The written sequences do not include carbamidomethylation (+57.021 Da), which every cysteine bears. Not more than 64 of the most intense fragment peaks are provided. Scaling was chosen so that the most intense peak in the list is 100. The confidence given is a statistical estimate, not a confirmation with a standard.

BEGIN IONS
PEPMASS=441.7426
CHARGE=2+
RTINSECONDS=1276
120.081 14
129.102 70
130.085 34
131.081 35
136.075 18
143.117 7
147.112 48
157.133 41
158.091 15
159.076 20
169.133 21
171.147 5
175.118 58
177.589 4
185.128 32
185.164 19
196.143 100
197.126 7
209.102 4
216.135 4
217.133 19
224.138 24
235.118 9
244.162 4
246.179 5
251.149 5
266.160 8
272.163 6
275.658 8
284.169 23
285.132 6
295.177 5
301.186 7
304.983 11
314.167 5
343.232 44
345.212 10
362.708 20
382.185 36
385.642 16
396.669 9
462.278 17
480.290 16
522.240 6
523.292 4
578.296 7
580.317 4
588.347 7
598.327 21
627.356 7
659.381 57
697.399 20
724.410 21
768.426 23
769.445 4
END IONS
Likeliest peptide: GTPFHPVK, 99%
PTMs: none
Elemental formula: C42H63N11O10
Precursor mass error: -6.0 ppm
Share of listed intensity explained: 37%
Source protein: tRNA (uracil-5-)-methyltransferase homolog A (Trmt2a, Q8BNV1)
Location: 550-557
Measured neutral mass: 881.471 Da
Ion assignments: y1+ +K at 147.112; y2+ +V at 246.179; y3+ +P at 343.232; y4+ +H at 480.290; y5+ +F at 627.356; y6+ +P at 724.410; y6++ at 362.708; b2+ +GT at 159.076; y1-H2O+ at 129.102; y1-NH3+ at 130.085; y4-H2O+ at 462.278; b5-H2O+ at 522.240; a2+ at 131.081; internal PFH at 382.185; imm(F) at 120.081

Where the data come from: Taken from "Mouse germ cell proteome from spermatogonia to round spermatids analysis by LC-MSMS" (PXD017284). The sample analysed here came from Mus musculus. Experimental condition: material: male germ cells; fraction: fraction 4. Enzymatic digestion was performed using trypsin. These are HCD spectra acquired on Q Exactive HF.